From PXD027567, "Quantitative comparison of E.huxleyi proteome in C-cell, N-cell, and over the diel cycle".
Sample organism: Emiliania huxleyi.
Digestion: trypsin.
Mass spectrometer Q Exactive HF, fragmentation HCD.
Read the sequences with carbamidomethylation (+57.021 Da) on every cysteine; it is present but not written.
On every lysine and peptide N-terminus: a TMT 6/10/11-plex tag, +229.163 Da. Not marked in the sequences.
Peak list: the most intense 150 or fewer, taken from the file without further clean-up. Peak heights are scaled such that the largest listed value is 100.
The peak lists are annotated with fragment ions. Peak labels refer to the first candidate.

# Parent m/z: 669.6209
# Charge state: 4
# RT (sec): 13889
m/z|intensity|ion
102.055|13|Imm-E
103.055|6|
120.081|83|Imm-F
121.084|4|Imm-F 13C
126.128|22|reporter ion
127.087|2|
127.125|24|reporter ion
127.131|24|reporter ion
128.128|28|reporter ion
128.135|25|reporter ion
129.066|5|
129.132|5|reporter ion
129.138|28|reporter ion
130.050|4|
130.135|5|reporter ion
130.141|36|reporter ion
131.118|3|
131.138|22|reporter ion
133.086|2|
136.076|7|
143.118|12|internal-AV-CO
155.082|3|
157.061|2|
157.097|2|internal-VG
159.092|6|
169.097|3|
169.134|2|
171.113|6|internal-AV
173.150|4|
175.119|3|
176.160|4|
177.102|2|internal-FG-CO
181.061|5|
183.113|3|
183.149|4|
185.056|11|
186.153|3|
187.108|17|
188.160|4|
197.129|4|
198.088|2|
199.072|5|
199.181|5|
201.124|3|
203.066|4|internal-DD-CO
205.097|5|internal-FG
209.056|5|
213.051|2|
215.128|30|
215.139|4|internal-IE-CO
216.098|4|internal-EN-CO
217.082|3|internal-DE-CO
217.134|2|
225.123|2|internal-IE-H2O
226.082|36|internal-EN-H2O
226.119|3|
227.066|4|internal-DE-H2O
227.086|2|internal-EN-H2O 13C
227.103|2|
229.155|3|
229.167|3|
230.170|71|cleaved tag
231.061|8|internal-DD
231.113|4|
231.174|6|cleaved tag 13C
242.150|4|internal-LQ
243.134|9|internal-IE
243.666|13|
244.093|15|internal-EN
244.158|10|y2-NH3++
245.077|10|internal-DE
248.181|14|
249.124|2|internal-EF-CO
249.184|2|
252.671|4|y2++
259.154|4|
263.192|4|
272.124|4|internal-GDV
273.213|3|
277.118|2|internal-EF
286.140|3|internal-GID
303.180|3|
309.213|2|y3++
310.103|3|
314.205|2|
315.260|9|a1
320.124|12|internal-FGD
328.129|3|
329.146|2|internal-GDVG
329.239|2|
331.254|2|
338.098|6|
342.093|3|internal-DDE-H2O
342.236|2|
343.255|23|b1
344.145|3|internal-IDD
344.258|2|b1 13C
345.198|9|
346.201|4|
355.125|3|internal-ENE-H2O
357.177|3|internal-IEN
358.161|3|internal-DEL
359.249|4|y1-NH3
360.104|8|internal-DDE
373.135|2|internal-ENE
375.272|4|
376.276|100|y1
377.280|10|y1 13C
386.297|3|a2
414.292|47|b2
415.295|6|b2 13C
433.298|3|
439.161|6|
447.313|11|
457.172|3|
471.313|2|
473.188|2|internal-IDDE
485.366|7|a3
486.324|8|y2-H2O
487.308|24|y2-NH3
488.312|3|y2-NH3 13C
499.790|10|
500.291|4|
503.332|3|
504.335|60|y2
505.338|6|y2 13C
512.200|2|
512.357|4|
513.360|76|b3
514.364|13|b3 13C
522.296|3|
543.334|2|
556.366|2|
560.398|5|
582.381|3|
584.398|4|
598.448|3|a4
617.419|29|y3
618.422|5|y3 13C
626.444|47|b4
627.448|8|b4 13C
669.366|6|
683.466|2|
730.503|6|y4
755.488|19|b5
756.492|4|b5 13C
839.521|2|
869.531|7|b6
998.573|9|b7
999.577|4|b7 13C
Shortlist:
1. IAVIENEFGDVGIDDELLQK, 99%
Molecular formula: C114[13C]8H197N25[15N]2O39; Calculated monoisotopic mass: 2674.4471 Da; Error: +2.8 ppm; Explained intensity: 77%; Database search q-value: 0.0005; Protein: CobW/HypB/UreG nucleotide-binding domain-containing protein (EMIHUDRAFT_223952, R1FJ59); Position in protein: 41-60; Measured neutral mass: 2674.454 Da; Order taken from the database: F8-E16